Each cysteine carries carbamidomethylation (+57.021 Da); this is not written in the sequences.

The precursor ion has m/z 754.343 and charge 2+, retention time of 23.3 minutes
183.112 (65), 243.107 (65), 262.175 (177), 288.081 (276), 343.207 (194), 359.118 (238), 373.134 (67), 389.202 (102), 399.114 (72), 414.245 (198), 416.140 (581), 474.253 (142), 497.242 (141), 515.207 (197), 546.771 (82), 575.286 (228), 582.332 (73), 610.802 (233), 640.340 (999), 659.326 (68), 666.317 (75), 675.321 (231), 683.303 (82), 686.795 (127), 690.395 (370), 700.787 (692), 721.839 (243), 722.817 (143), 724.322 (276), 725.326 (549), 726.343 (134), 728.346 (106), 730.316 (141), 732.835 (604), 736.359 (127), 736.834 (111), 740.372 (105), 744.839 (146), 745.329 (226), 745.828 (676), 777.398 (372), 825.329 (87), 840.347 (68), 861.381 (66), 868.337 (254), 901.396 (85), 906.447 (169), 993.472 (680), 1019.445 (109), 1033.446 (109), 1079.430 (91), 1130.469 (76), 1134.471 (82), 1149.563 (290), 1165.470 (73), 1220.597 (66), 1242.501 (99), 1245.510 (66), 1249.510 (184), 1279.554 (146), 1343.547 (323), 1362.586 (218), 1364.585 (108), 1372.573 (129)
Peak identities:
- b2, 288.081
- y3, 343.207
- b3, 359.118
- y7^2+, 389.202
- y4, 414.245
- b4, 416.140
- y9^2+, 497.242
- b5, 515.207
- y10^2+, 546.771
- y11^2+, 575.286
- y12^2+, 610.802
- y6, 640.340
- y13-H2O^2+, 666.317
- y13^2+, 675.321
- p-H2O^2+, 745.329
- p-NH3^2+, 745.828
- y7, 777.398
- a8, 840.347
- b8, 868.337
- y8, 906.447
- y9, 993.472
- y11, 1149.563
- b11, 1165.470
- y12, 1220.597
Rank 1: [+43.0058]-DEAGVSEHPEAPAR
How sure: 0.99
Could also be: none close
Modified residues: carbamylation on the N-terminus
Share of listed intensity explained: 50%
Protein match: Rho guanine nucleotide exchange factor 5 (ARHGEF5, Q12774)
Protein positions: 952-965
Species: Homo sapiens
Order not shown by the fragments: P9-E10, P12-R14

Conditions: The specimen is from Homo sapiens. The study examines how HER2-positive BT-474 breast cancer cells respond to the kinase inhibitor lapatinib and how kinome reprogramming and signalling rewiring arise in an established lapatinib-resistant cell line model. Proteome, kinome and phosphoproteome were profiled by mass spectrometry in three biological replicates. Experimental condition: strain: BT-474; material: cultured breast cancer cells; extract: full proteome, hydrophilic strong anion exchange fractionation; fraction: 16. Protease for the digest: trypsin. The experiment used HCD for fragmentation.